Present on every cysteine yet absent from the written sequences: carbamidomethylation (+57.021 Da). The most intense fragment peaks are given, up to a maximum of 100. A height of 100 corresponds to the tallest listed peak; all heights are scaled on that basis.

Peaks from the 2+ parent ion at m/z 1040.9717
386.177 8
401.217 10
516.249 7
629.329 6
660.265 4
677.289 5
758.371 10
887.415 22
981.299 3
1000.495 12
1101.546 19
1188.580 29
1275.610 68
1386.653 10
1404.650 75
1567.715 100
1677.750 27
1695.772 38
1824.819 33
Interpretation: NAAEQYESSTIEEIDEPR (near certain, 99%)
Mods: none; Theoretical neutral mass: 2079.9233 Da; Bond coverage: 13 of 17; Specificity: one end was not made by the enzyme; Order taken from the database: N1-A3, E16-R18
Marked peaks:
mz,ion
401.217,y(3)
516.249,y(4)
629.329,y(5)
660.265,b(6)-NH3
677.289,b(6)
758.371,y(6)
887.415,y(7)
1000.495,y(8)
1101.546,y(9)
1188.580,y(10)
1275.610,y(11)
1386.653,y(12)-H2O
1404.650,y(12)
1567.715,y(13)
1677.750,y(14)-H2O
1695.772,y(14)
1824.819,y(15)

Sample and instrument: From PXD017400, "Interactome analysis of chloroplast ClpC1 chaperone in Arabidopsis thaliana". Source species: Arabidopsis thaliana. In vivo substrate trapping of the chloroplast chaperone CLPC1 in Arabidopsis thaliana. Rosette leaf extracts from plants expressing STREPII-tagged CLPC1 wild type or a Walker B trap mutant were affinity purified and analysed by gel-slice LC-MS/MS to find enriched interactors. Conditions of this sample: material: rosette leaf, StrepTactin affinity eluate. The protein sample was treated with trypsin for digestion. Mass spectrometer: Q Exactive.